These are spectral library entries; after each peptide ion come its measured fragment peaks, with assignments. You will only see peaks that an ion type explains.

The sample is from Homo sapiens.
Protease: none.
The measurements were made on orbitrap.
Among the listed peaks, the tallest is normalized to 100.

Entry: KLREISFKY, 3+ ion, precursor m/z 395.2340
84.045:2 "imm(E-H2O)"
84.082:100 "imm(K-NH3)"
86.097:17 "imm(L/I)"
101.108:2 "a1"
120.081:24 "imm(F)"
136.076:64 "imm(Y)"
182.082:24 "y1"
255.655:2 "b4-NH3 2+"
293.150:1 "y2-NH3"
310.177:5 "y2"
389.555:1 "precursor-NH3 3+"
510.302:4 "b4-NH3"
519.788:2 "y8-NH3 2+"
528.300:2 "y8 2+"
544.280:2 "y4"
623.389:2 "b5-NH3"
709.430:2 "b6-H2O"
710.421:6 "b6-NH3"
846.523:6 "a7"
857.486:5 "b7-NH3"
874.516:6 "b7"
1183.680:14 "precursor"
Conf.: 0.99

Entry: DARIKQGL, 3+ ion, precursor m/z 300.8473
84.045:11 "imm(Q-NH3)"
84.082:30 "imm(K-NH3)"
86.097:100 "imm(L/I)"
88.040:28 "a1"
101.072:13 "imm(Q)"
112.088:1 "imm(R-NH3)"
132.102:16 "y1"
159.077:9 "a2"
169.062:2 "b2-H2O"
186.089:3 "int. QG"
187.073:3 "b2"
189.124:5 "y2"
228.146:1 "int. AR"
299.173:4 "y3-H2O"
325.160:1 "b3-H2O"
343.173:9 "b3"
347.708:1 "b6-H2O 2+"
393.259:1 "y7 2+"
428.260:2 "a4"
438.246:5 "b4-H2O"
445.278:2 "y4"
456.261:4 "b4"
469.323:3 "int. ARIK"
584.351:2 "b5"
Conf.: 0.99

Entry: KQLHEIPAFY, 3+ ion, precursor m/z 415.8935
110.072:14 "imm(H)"
120.082:100 "imm(F)"
136.076:88 "imm(Y)"
141.103:9 "int. PA-CO"
169.097:13 "int. PA"
177.113:1 "b3-NH3 2+"
182.082:54 "y1"
251.152:3 "int. LH"
267.110:2 "int. HE"
316.165:1 "int. PAF"
329.152:3 "y2"
380.194:4 "int. LHE"
459.265:2 "b8 2+"
507.304:2 "b4"
619.325:1 "b5-NH3"
636.347:13 "b5"
721.440:2 "a6"
731.422:2 "b6-H2O"
749.431:24 "b6"
846.482:5 "b7"
917.520:11 "b8"
Conf.: 0.99